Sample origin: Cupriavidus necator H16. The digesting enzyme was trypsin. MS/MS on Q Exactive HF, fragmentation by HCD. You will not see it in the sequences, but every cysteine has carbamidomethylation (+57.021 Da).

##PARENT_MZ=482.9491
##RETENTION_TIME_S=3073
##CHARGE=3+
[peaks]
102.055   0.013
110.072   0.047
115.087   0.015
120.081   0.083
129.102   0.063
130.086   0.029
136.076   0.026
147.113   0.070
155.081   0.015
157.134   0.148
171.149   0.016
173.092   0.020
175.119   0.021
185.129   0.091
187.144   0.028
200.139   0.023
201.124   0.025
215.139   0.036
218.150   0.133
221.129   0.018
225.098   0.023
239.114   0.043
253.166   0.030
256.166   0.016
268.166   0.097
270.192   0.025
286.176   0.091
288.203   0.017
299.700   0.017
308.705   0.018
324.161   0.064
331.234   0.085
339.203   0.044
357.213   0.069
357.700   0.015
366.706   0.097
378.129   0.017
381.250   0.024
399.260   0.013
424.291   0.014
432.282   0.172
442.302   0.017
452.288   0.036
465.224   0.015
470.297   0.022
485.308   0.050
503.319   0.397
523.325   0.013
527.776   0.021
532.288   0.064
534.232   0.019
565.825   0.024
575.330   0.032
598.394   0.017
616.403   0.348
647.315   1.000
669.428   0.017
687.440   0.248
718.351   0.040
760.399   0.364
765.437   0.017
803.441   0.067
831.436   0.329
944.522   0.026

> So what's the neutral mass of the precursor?
The expression (m/z − 1.00728) × 3 evaluates to 1445.825 Da.

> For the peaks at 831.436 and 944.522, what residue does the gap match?
Between the peaks lies a gap of 113.086, matching leucine or isoleucine (L/I), for which the residue mass is 113.084.

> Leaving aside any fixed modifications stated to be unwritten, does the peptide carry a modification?
No.

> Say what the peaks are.
647.315 b(5), 503.319 y(5), 760.399 b(6), 616.403 y(6), 831.436 b(7), 687.440 y(7), 432.282 y(4), 157.134 IA-CO internal, 218.150 y(2), 268.166 LAT-H2O internal, 185.129 IA internal, 286.176 LAT internal, 331.234 y(3), 120.081 imm F, 147.113 y(1), 357.213 ALAT internal, 803.441 a(7), 532.288 b(4), 324.161 b(5)++, 129.102 y(1)-H2O, 485.308 y(5)-H2O, 215.139 TL internal, 253.166 b(2)-NH3, 130.086 y(1)-NH3, 187.144 TL-CO internal, 944.522 b(8), 201.124 y(2)-NH3, 270.192 b(2), 200.139 y(2)-H2O, 173.092 AT internal, 534.232 RFDD internal, 308.705 y(6)++, 669.428 y(7)-H2O, 299.700 y(6)-H2O++, 378.129 FDD internal, 598.394 y(6)-H2O, 256.166 ALA internal, 155.081 AT-H2O internal, 399.260 LATL internal

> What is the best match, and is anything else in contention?
IRFDDIALATLAK
Match probability: 99%

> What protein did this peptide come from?
Cyanophycin synthetase (cphA, Q0KDK0), residues 342 to 354.

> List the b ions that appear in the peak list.
b2, b4, b5, b6, b7 and b8.